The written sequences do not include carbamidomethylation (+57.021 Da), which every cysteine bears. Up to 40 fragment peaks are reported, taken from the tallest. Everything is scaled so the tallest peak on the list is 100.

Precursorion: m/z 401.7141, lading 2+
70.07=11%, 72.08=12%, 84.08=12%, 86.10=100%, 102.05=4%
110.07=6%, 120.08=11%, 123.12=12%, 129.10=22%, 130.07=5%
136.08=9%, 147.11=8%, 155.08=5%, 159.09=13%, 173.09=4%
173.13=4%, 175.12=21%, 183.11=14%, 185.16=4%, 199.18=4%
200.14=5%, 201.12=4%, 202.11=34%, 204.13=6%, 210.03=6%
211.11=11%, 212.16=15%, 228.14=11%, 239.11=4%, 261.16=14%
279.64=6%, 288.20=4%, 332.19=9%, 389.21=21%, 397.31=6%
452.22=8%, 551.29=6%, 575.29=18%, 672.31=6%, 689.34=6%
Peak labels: 84.08 (K-NH3 immonium); 86.10 (L/I immonium); 129.10 (y1-H2O); 147.11 (y1); 159.09 (W immonium); 200.14 (a2); 204.13 (y2); 211.11 (b2-NH3); 228.14 (b2); 261.16 (y3); 279.64 (y6-NH3++); 332.19 (y4); 389.21 (y5); 575.29 (y6); 672.31 (y7-NH3); 689.34 (y7)
Call: LNWGAGGK (near certain, 99%)
Modifications: none; Elemental formula: C36H55N11O10; Calculated mass: 801.4133 Da; Backbone bonds with an ion: 7 of 7; Protein: RRM domain-containing protein (Esi_0144_0071, D7FKJ7); Protein's organism: Ectocarpus siliculosus; Order taken from the database: none

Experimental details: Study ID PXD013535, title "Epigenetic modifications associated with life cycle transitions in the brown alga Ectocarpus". Species: Ectocarpus siliculosus. Sample details: strain: Ec32; material: histones from isolated nuclei; extract: acid-extracted histones, SDS-PAGE gel band, protease digest. Proteins were cut into peptides with trypsin. The instrument was Q Exactive HF-X, and the fragmentation method was HCD.